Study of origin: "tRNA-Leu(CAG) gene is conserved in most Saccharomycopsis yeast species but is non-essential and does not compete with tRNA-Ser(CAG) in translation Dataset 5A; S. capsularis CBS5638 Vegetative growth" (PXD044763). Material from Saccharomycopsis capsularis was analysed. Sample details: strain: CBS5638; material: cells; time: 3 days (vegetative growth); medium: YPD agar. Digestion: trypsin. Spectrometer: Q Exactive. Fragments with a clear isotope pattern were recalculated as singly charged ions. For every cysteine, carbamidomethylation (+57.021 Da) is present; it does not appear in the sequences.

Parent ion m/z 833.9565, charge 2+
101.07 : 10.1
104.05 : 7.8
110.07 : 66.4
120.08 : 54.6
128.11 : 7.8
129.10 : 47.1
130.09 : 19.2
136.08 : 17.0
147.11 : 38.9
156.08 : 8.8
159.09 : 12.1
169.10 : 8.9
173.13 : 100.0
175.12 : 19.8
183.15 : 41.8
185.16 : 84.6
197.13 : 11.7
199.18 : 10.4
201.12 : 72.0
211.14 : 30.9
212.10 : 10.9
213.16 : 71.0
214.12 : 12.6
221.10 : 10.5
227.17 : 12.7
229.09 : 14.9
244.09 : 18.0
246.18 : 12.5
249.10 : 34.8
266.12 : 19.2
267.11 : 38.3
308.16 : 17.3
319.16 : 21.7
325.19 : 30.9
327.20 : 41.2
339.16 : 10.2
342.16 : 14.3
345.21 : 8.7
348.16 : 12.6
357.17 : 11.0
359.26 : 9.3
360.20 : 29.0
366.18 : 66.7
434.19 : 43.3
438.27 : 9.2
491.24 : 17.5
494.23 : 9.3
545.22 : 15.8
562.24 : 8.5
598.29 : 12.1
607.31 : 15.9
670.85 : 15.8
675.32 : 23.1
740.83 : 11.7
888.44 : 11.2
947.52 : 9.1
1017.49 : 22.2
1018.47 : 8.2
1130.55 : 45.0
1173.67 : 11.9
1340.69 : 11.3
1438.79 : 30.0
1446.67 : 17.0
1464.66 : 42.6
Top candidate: VEHQLIDSAAMILVK (probable)
PTMs: none
Formula: C74H127N19O22S
Matched intensity: 28%
Source protein: 3-isopropylmalate dehydrogenase (DASC09_000230, A0AAV5QES7)
Stretches of unproven order: V1-E2, D7-M11
Matched peaks:
* 101.07 = imm Q
* 104.05 = imm M
* 110.07 = imm H
* 129.10 = y1-H2O
* 130.09 = y1-NH3
* 147.11 = y1
* 201.12 = a2
* 246.18 = y2
* 348.16 = b3-H2O
* 359.26 = y3
* 366.18 = b3
* 494.23 = b4
* 598.29 = b11(2+)
* 607.31 = b5
* 947.52 = y9
* 1173.67 = y11
* 1438.79 = y13